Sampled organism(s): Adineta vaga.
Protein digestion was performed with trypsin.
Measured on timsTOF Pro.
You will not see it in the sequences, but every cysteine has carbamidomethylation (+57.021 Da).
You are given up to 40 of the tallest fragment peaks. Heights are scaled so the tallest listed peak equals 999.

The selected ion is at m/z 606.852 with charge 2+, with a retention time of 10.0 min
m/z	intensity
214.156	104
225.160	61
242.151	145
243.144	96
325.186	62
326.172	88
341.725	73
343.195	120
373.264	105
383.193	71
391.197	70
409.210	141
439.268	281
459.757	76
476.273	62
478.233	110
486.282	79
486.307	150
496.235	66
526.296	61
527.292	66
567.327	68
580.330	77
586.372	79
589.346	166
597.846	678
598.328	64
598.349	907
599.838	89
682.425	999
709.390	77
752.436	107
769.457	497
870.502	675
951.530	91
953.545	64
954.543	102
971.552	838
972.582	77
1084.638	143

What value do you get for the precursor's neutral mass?
Result 1211.689 Da; calc: (m/z − 1.00728) × 2.

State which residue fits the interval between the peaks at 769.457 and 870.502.
Difference 101.045, in line with threonine (T) (residue mass 101.048).

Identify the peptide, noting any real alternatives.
{"QLTTSPVNKPK": "99%"}

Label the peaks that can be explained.
214.156 [a2] | 242.151 [b2] | 243.144 [internal NK] | 325.186 [b3-H2O] | 326.172 [b3-NH3] | 343.195 [b3] | 439.268 [internal PVNK] | 476.273 [b9-H2O 2+] | 486.282 [y9 2+] | 486.307 [y4] | 597.846 [p-H2O 2+] | 598.328 [p-NH3 2+] | 598.349 [p-H2O 2+ isotope] | 682.425 [y6] | 709.390 [b7-H2O] | 752.436 [y7-NH3] | 769.457 [y7] | 870.502 [y8] | 951.530 [b9-H2O] | 953.545 [y9-H2O] | 954.543 [y9-NH3] | 971.552 [y9] | 1084.638 [y10]